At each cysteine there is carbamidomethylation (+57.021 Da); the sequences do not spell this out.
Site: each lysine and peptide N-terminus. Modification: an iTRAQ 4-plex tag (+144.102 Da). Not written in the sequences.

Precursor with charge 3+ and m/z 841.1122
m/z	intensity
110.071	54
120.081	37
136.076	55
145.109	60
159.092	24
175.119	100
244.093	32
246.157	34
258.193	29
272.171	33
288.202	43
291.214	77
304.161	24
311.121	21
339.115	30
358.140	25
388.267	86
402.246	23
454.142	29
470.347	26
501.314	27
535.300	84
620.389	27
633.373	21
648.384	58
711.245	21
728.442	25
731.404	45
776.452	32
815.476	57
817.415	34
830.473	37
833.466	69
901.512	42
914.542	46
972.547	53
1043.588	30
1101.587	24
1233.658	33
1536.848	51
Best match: LYNIQGIEGQSMEVSNIVNIR 99%
PTMs: only the fixed ones; Calculated monoisotopic mass: 2520.3128 Da; Precursor error: +0.8 ppm; Explained intensity: 44%; Backbone bonds with an ion: 12 of 20; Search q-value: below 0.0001; Protein's organism: Mus musculus; Precursor neutral mass: 2520.315 Da
Fragment annotation: 136.076 = imm(Y) | 145.109 = intact tag | 175.119 = y1 | 258.193 = b1 | 288.202 = y2 | 402.246 = y3 | 501.314 = y4 | 535.300 = b3 | 620.389 = a4 | 648.384 = b4 | 728.442 = y6 | 815.476 = y7 | 833.466 = b6 | 914.542 = y8 | 1043.588 = y9

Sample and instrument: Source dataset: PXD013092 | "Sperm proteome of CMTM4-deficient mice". Taxonomy: Mus musculus. Proteolysis was carried out with trypsin. MS used: Q Exactive.